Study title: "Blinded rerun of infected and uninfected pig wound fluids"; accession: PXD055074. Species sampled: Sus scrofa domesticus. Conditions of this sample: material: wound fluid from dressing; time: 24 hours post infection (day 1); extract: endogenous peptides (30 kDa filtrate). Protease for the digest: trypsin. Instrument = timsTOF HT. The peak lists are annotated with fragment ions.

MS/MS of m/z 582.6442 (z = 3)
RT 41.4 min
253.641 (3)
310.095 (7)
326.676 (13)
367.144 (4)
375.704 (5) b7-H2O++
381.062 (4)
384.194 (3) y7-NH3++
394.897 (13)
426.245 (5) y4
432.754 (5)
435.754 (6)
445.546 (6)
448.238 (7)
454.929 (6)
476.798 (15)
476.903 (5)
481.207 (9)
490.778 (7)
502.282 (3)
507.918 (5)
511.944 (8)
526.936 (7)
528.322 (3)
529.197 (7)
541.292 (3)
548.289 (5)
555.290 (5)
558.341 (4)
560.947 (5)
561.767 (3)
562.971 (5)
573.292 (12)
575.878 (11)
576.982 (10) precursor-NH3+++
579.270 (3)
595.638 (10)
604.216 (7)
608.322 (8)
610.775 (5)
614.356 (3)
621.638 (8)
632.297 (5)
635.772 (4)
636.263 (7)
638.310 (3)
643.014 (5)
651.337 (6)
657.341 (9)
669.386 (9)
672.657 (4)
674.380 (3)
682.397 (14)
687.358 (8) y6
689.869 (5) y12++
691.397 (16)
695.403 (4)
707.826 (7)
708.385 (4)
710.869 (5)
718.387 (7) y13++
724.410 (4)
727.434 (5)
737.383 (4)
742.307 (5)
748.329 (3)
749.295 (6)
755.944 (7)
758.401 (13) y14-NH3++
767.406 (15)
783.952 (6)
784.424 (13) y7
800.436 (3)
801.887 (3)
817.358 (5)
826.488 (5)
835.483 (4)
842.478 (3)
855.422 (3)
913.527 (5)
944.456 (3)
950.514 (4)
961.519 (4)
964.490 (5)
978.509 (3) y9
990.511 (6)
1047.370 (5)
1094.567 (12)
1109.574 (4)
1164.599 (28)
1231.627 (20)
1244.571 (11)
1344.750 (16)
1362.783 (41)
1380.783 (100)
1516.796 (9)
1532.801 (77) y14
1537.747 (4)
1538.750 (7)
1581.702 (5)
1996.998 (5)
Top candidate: NVPGPRFPPPNFPGPR (uncertain, 45%)
Measured neutral mass: 1744.911 Da